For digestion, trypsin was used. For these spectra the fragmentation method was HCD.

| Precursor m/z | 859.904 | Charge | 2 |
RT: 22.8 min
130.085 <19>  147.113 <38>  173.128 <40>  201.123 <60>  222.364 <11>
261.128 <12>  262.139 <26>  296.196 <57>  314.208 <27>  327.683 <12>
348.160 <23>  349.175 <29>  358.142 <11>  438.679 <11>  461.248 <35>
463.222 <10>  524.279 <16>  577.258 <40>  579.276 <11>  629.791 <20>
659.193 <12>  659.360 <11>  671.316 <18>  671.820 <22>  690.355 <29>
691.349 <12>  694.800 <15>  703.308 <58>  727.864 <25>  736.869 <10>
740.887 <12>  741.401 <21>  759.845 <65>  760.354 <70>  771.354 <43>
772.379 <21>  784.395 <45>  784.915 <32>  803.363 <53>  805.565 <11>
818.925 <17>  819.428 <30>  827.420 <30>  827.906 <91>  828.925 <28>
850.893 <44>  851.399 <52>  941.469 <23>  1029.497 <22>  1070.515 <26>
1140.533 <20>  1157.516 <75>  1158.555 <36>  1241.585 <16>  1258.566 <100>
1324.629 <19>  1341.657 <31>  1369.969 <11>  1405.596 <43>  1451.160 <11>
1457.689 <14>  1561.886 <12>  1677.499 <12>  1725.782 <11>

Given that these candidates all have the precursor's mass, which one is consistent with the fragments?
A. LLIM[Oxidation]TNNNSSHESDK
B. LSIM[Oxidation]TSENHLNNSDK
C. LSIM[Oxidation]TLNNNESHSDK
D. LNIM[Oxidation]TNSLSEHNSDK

B

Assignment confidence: 99%
Peak labels: y1 +K = 147.113; y2 +D = 262.139; y3 +S = 349.175; y4 +N = 463.222; y5 +N = 577.258; y6 +L = 690.355; y10 = 1157.516; y11 +T = 1258.566; y11 2+ = 629.791; y12 +M[Oxidation] = 1405.596; y12 2+ = 703.308; y13 2+ +I = 759.845; y14 2+ +S = 803.363; b2 +LS = 201.123; b3 +I = 314.208; b4 +M[Oxidation] = 461.248; b13 = 1457.689; y1-NH3 = 130.085; y12-NH3 2+ = 694.800; b3-H2O = 296.196; b7-H2O = 760.354; a2 = 173.128; precursor-CH4SO 2+ = 827.906; precursor-H2O 2+ = 850.893; precursor-NH3 2+ = 851.399; int IM[Oxidation] = 261.128; int SIM[Oxidation] = 348.160